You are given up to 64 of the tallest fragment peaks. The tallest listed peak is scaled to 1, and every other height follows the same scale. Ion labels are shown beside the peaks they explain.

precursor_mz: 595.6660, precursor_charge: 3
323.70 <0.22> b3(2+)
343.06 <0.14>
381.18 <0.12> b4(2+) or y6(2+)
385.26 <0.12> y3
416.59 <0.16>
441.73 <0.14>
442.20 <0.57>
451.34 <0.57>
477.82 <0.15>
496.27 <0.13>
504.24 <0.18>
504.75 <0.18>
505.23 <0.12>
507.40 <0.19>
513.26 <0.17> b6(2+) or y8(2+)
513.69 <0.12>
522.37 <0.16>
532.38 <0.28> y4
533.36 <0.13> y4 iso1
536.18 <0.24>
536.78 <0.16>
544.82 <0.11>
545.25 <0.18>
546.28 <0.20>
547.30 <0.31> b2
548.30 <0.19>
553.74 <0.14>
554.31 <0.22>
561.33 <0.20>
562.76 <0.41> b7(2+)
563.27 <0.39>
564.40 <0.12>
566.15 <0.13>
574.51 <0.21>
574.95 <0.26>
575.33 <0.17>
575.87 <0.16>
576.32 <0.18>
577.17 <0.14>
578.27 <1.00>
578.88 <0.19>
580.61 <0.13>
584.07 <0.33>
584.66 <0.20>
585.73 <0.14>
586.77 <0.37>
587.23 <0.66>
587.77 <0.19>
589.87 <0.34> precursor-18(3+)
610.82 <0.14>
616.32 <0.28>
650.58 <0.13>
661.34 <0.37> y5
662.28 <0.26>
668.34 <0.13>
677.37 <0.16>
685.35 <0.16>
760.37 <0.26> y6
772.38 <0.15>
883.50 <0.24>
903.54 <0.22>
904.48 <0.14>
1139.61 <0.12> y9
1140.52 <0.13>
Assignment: NK(+304.21)VDTYVEFPLR
ID confidence: confident
Competing matches: none
Modified residues: a TMTpro tag on K2 | Elemental formula: C76[13C]7H130N18[15N]2O23 | Intensity explained: 20% | Bonds covered: 6 of 11 | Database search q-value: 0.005 | Organism: Homo sapiens | Observed mass: 1783.976 Da | Residues whose order the peaks leave open: N1-K2, D4-Y6, P10-R12

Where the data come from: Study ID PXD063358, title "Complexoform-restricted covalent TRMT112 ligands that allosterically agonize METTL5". Sampled organism(s): Homo sapiens. Enzyme: trypsin. Fragmentation was carried out by CID. Low-resolution MS/MS; allow 0.5 m/z on fragment masses.